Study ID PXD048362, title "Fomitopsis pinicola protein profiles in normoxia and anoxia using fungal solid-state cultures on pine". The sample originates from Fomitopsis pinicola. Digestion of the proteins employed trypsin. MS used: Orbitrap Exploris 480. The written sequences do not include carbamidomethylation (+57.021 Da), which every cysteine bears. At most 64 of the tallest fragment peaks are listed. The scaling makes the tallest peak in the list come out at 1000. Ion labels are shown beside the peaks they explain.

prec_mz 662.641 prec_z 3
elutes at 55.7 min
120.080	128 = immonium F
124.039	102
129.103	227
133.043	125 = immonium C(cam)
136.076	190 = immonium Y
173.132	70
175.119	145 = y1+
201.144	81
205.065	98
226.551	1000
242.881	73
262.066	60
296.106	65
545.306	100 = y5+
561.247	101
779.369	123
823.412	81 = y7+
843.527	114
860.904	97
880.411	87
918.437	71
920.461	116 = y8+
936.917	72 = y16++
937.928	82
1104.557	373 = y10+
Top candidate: IDCYSDKPSPMFGEALR
ID confidence: highly likely
Formula: C86H132N22O28S2
Theoretical neutral mass: 1984.9023 Da
Backbone bonds with an ion: 6 of 16
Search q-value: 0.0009
Neutral mass: 1984.901 Da
Order not fixed by the main ion series: D2-K7, P8-S9, M11-F12, G13-L16